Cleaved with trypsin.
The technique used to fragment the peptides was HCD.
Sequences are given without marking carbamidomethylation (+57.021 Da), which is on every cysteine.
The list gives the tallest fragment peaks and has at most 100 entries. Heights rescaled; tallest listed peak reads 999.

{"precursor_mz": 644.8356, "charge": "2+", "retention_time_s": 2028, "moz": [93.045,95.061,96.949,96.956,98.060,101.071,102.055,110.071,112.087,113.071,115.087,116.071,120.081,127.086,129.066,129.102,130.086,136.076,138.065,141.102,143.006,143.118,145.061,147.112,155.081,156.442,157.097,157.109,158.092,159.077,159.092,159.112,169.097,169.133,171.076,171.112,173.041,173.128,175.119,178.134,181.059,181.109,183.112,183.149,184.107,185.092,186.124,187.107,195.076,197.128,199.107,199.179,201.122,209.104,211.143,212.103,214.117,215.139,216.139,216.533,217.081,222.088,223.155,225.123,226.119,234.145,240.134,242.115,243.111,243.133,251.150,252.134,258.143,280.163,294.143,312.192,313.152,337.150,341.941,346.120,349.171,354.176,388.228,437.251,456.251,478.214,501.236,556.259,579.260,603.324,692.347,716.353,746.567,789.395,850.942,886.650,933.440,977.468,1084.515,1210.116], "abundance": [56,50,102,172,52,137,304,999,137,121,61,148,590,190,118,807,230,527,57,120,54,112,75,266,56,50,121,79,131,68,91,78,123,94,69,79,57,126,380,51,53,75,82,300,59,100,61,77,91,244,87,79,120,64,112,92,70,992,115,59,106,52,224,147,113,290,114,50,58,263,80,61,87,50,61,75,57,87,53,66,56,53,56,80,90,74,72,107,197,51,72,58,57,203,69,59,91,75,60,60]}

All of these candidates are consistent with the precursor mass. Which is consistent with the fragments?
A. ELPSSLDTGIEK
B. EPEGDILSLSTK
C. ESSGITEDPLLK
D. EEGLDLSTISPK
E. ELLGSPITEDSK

E
Tally of matched b and y ions: 2 for A, 1 for B, 2 for C, 1 for D and 9 for E.

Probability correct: 0.99
What each peak is: a1 102.055, y1-H2O 129.102, y1-NH3 130.086, y1 147.112, a2 215.139, b2-H2O 225.123, y2 234.145, internal LGS-H2O 240.134, internal GSP 242.115, b2 243.133, internal LGS 258.143, internal PIT 312.192, y3 349.171, y4 478.214, internal PITED 556.259, y5 579.260, y6 692.347, y7 789.395, y9 933.440